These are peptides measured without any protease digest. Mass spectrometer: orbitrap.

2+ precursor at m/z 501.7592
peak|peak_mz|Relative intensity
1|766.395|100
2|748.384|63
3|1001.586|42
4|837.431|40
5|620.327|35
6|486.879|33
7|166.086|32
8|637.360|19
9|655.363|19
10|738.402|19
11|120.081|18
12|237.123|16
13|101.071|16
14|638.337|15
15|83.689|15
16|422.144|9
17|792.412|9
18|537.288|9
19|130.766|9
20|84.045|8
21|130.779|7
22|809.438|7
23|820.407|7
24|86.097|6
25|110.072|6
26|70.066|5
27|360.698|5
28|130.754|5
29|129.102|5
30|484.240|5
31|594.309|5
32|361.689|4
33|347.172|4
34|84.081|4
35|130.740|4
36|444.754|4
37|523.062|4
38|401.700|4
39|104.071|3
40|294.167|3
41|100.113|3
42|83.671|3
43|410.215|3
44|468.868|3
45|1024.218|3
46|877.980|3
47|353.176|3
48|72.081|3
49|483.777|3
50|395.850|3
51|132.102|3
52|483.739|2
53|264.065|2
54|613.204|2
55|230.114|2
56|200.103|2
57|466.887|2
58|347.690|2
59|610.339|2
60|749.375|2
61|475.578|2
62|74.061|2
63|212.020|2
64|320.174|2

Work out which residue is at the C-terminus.
That is phenylalanine (F).

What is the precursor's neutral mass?
Taking the proton mass 1.00728 off the m/z and then multiplying by 2 gives 1001.504 Da.

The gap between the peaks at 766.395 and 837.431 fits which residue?
The separation is 71.036, consistent with alanine (A) at residue mass 71.037.

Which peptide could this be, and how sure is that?
* HRATATQAF [near certain]

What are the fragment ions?
y(1): 166.086
y(2): 237.123
b(2): 294.167
b(5): 537.288
b(6): 638.337
b(7): 766.395
b(8): 837.431
y(3)-H2O: 347.172
b(6)-H2O: 620.327
b(7)-H2O: 748.384
b(7)-NH3: 749.375
b(8)-NH3: 820.407
b(8)-H2O^2+: 410.215
a(6): 610.339
a(7): 738.402
a(8): 809.438
int QA: 200.103
int TQ: 230.114
T immonium: 74.061
Q-NH3 immonium: 84.045
Q immonium: 101.071
H immonium: 110.072
F immonium: 120.081

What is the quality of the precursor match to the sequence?
Calculated m/z: 501.7594; error: -0.4 ppm.

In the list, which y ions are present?
y1 and y2.

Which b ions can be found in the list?
b2, b5, b6, b7 and b8.

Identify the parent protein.
Ectonucleoside triphosphate diphosphohydrolase 6 (ENTPD6, O75354), residues 63 to 71.